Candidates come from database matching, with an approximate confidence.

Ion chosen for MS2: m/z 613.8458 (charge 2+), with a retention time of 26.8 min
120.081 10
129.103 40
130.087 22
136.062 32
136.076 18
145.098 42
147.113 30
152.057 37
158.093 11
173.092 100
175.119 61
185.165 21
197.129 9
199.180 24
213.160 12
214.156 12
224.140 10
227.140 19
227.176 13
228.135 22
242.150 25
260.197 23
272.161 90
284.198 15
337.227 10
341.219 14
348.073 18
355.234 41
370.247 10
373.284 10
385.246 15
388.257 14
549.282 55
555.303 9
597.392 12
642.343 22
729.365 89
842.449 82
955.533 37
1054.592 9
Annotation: 175.12 y1+ +R, 555.30 y5+, 729.37 y7+ +SS, 842.45 y8+ +I, 955.53 y9+ +I, 173.09 b2+ +TA, 272.16 b3+ +V, 385.25 b4+ +I, 158.09 y1-NH3+, 145.10 a2+, 185.17 VI-CO internal, 199.18 II-CO internal, 213.16 VI internal, 227.18 II internal, 284.20 AVI internal
Best hit: TAVIISSGSHVR 99%
Mass error: -0.7 ppm | Explained intensity: 54% | Cleavages seen: 6 of 11 | Source protein: Exported protein (PMI2504, B4EWX2) | Position in protein: 303-314 | Precursor neutral mass: 1225.677 Da

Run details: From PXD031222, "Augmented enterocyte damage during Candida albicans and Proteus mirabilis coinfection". Species listed for the study: Candida albicans and Proteus mirabilis HI4320. Digested with trypsin. Instrument for these spectra: Q Exactive HF.